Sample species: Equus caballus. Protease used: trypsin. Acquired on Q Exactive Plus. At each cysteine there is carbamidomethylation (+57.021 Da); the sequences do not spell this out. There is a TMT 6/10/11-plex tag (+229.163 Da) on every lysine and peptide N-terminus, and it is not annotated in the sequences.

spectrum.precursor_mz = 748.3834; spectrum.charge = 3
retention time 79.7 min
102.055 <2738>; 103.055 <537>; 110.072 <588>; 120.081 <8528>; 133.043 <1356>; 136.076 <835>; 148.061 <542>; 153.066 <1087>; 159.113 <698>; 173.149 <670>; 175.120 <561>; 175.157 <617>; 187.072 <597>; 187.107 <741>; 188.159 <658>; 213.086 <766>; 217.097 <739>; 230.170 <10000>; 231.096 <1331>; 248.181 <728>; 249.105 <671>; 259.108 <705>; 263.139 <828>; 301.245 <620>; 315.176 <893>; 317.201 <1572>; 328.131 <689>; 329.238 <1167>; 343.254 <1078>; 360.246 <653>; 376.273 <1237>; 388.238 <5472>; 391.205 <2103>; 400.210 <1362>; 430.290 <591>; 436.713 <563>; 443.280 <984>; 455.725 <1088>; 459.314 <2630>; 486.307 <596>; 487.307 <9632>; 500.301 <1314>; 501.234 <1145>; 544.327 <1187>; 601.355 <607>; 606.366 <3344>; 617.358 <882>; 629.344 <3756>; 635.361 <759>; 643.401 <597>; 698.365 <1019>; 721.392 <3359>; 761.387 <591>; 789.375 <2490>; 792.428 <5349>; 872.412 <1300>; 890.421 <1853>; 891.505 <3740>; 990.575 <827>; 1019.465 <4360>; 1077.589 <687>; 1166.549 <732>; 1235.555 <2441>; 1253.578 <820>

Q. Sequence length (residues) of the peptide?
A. A total of 16 residues.

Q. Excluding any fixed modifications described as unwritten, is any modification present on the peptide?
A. No reportable modification.

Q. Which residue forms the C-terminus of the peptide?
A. E = glutamate.

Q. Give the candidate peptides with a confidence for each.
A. {"VNGECTEFSVVADKTE": 0.99}

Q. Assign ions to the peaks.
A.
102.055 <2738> [immonium E]; 103.055 <537> [?]; 110.072 <588> [?]; 120.081 <8528> [immonium F]; 133.043 <1356> [immonium C(cam)]; 136.076 <835> [?]; 148.061 <542> [y1]; 153.066 <1087> [?]; 159.113 <698> [internal-SV-CO]; 173.149 <670> [?]; 175.120 <561> [?]; 175.157 <617> [?]; 187.072 <597> [internal-GE]; 187.107 <741> [internal-SV]; 188.159 <658> [?]; 213.086 <766> [?]; 217.097 <739> [?]; 230.170 <10000> [tag ion]; 231.096 <1331> [y2-H2O]; 248.181 <728> [?]; 249.105 <671> [y2]; 259.108 <705> [?]; 263.139 <828> [?]; 301.245 <620> [a1]; 315.176 <893> [?]; 317.201 <1572> [?]; 328.131 <689> [?]; 329.238 <1167> [b1]; 343.254 <1078> [?]; 360.246 <653> [?]; 376.273 <1237> [?]; 388.238 <5472> [?]; 391.205 <2103> [?]; 400.210 <1362> [?]; 430.290 <591> [?]; 436.713 <563> [?]; 443.280 <984> [b2]; 455.725 <1088> [?]; 459.314 <2630> [internal-KT]; 486.307 <596> [?]; 487.307 <9632> [?]; 500.301 <1314> [b3]; 501.234 <1145> [?]; 544.327 <1187> [internal-ADK]; 601.355 <607> [?]; 606.366 <3344> [y3]; 617.358 <882> [?]; 629.344 <3756> [b4]; 635.361 <759> [?]; 643.401 <597> [?]; 698.365 <1019> [?]; 721.392 <3359> [y4]; 761.387 <591> [?]; 789.375 <2490> [b5]; 792.428 <5349> [y5]; 872.412 <1300> [y13++]; 890.421 <1853> [b6]; 891.505 <3740> [y6]; 990.575 <827> [y7]; 1019.465 <4360> [b7]; 1077.589 <687> [y8]; 1166.549 <732> [b8]; 1235.555 <2441> [b9-H2O]; 1253.578 <820> [b9]

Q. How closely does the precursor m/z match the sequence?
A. Using the theoretical m/z of 748.3804, one obtains an error of +4.0 ppm.

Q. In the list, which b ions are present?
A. b1, b2, b3, b4, b5, b6, b7, b8 and b9.

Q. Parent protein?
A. Lipocalin/cytosolic fatty-acid binding domain-containing protein (LOC100053601, A0A5F5PQP7), residues 127 to 142; the same sequence is also encoded elsewhere (other genes: 1).

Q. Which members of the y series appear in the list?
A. y1, y2, y3, y4, y5, y6, y7, y8 and y13.